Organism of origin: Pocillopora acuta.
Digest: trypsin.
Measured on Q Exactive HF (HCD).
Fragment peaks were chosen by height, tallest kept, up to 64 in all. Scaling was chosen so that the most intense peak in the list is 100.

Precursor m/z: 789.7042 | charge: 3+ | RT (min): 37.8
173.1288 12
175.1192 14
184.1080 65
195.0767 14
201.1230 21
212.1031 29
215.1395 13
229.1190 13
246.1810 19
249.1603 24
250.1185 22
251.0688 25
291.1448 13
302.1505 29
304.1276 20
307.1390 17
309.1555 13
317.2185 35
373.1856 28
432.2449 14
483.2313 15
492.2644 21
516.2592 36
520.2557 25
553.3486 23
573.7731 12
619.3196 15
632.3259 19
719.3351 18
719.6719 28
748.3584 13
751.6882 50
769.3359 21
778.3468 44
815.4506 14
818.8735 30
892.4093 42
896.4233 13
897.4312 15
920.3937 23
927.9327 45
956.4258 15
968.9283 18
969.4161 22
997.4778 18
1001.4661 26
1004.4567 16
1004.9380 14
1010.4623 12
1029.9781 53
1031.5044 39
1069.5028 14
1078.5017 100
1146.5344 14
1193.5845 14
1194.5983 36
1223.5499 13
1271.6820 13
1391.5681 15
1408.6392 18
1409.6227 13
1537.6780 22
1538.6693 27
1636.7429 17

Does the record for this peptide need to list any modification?
No reportable modification.

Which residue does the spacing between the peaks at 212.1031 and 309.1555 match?
The distance between the peaks is 97.0524, which fits the residue mass of proline (P), 97.0528.

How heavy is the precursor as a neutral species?
2366.091 Da, from (m/z − 1.00728) × 3.

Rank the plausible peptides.
NPPGFAFVEFDDQRDAEDAVK (confidence 99%)

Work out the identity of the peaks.
| m/z | ion |
|---|---|
| 1078.5017 | y19 2+ |
| 184.1080 | a2 |
| 1029.9781 | y18 2+ |
| 751.6882 | y20 3+ |
| 927.9327 | y16 2+ |
| 892.4093 | y15 2+ |
| 1031.5044 | y9 |
| 516.2592 | y9 2+ |
| 317.2185 | y3 |
| 818.8735 | y14 2+ |
| 212.1031 | b2 |
| 302.1505 | internal-PGF |
| 719.6719 | y19 3+ M+1 |
| 373.1856 | internal-PGFA |
| 1538.6693 | y13 M+1 |
| 1001.4661 | y17 2+ |
| 520.2557 | internal-PGFAF |
| 1537.6780 | y13 |
| 769.3359 | y13 2+ |
| 201.1230 | internal-VE-CO |
| 246.1810 | y2 |
| 632.3259 | y6 |
| 719.3351 | y19 3+ |
| 1408.6392 | y12 |
| 1636.7429 | y14 |
| 619.3196 | internal-PGFAFV |
| 1146.5344 | y10 |
| 1069.5028 | y19-H2O 2+ |
| 432.2449 | y4 |
| 195.0767 | b2-NH3 |
| 309.1555 | b3 |
| 291.1448 | b3-H2O |
| 229.1190 | internal-VE |
| 573.7731 | y10 2+ |